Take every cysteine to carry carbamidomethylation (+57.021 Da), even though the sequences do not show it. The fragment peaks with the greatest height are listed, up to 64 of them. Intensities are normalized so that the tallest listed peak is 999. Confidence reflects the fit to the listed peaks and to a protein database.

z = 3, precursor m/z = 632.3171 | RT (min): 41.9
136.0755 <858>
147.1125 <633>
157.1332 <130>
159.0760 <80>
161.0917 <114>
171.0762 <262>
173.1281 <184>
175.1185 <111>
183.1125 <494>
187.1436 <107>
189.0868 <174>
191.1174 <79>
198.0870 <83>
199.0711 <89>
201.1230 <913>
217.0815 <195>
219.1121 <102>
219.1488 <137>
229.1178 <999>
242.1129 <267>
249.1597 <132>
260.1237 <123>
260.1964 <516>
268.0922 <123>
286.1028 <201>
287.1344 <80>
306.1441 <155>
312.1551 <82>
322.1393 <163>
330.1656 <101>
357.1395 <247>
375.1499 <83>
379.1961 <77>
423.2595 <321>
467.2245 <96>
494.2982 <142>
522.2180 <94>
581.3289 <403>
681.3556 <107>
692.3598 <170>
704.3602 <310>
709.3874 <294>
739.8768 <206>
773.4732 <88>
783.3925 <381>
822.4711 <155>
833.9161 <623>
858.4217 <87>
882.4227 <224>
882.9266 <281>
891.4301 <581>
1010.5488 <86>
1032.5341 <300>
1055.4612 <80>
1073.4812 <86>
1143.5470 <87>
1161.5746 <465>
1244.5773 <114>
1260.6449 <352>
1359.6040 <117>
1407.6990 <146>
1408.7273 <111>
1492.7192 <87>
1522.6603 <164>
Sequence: IDTSAFVESTLQSAYIK, carrying a sodium ion in place of a proton (+21.982 Da) at an undetermined site
Confidence: 90%
Protein: Extracellular solute-binding protein family 1 (Cthe_1020, A3DE73)
Position in protein: 134-150
Taxon: Acetivibrio thermocellus
Labelled peaks: imm Y at 136.08, y1 at 147.11, int(SA) at 159.08, int(TS-CO) at 161.09, int(TS-H2O) at 171.08, int(TS) at 189.09, int(AF-CO) at 191.12, int(DT-H2O) at 199.07, a2 at 201.12, int(DT) at 217.08, int(AF) at 219.11, b2 at 229.12, int(TSA-H2O) at 242.11, int(TSA) at 260.12, y2 at 260.20, int(QSA) at 287.13, int(SAF) at 306.14, b3-H2O at 312.16, int(SAY) at 322.14, b3 at 330.17, int(DTSA) at 375.15, y3 at 423.26, y4 at 494.30, y5 at 581.33, y6-NH3 at 692.36, y12^2+ at 704.36, y6 at 709.39, y13^2+ at 739.88, y14^2+ at 783.39, y7 at 822.47, y15^2+ at 833.92, y16-H2O^2+ at 882.42, y16-H2O^2+ M+1 at 882.93, y16^2+ at 891.43, y9 at 1010.55, b10-H2O at 1055.46, b10 at 1073.48, y10 at 1161.57, y11 at 1260.64, y12 at 1407.70

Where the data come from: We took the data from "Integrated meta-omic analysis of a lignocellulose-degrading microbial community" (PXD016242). Digested with trypsin. Data were collected with HCD fragmentation on Q Exactive.